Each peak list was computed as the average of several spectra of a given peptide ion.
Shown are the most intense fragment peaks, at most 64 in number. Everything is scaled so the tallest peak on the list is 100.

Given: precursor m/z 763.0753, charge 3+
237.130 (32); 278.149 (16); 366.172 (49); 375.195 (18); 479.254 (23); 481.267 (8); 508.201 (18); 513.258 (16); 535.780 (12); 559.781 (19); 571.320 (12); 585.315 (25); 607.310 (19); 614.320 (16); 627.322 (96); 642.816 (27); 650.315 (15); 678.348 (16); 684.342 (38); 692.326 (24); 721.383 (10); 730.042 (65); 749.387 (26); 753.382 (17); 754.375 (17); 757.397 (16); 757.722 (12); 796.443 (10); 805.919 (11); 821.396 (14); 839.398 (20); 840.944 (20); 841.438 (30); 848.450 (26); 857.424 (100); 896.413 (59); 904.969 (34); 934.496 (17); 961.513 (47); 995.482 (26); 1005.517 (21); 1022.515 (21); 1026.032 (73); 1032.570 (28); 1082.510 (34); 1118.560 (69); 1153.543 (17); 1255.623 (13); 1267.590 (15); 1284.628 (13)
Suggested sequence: VHEIQAAVLAHPSLLTVDDMK
Conf.: firm
PTMs: none | Elemental formula: C101H167N27O31S | Bond coverage: 14 of 20 | Order not fixed by the main ion series: P12-L14, L15-V17, M20-K21
Assigned peaks: 278.149 -> y2, 508.201 -> y4, 821.396 -> y7, 1118.560 -> y10, 559.781 -> y10 2+, 1255.623 -> y11, 904.969 -> y17 2+, 1026.032 -> y19 2+, 730.042 -> y20 3+, 237.130 -> b2, 366.172 -> b3, 479.254 -> b4, 607.310 -> b5, 678.348 -> b6, 749.387 -> b7, 375.195 -> b7 2+, 848.450 -> b8, 481.267 -> b9 2+, 1032.570 -> b10, 585.315 -> b11 2+, 1005.517 -> b19 2+, 721.383 -> a7, 757.397 -> precursor-NH3 3+, 757.722 -> precursor-NH3 3+ M+1

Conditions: Sample species: Zea mays. MS2 fragmentation method: CID.